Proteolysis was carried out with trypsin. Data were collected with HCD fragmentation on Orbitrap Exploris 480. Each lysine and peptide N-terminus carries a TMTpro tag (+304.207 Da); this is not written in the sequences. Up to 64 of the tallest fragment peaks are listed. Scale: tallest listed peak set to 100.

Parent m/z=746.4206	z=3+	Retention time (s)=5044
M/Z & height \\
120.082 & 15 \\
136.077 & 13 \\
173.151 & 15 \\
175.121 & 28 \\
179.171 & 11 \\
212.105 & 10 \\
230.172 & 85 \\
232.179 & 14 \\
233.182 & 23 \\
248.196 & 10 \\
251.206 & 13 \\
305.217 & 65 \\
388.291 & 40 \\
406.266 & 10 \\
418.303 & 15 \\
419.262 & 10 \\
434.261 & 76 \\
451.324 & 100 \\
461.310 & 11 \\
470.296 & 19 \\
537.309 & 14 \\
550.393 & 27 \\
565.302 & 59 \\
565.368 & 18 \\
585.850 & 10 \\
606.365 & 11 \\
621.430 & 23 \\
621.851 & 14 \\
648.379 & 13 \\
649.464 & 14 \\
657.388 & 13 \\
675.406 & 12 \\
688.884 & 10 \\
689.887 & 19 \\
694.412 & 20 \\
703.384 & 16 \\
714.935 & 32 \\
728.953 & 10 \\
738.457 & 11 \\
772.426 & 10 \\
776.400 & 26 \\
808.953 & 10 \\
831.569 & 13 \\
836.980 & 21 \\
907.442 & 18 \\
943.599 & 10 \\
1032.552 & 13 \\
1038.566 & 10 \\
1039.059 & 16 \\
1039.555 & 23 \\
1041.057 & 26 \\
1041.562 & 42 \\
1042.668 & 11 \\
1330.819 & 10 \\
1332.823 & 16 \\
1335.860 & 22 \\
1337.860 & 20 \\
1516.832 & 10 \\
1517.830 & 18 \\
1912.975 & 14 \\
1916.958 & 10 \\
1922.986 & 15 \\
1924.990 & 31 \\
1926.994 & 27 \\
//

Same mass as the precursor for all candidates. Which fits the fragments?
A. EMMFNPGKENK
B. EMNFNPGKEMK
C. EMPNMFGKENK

Choice C, EMPNMFGKENK. How many b and y ions match? 7 for A, 4 for B and 10 for C.

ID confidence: 0.99
Peaks accounted for: F immonium at 120.082, whole tag at 305.217, a1 at 406.266, b1 at 434.261, y1 at 451.324, a2 at 537.309, b2 at 565.302, y2 at 565.368, y3 at 694.412, b8++ at 772.426, b4 at 776.400, y9++ at 836.980, b5 at 907.442, y6 at 1330.819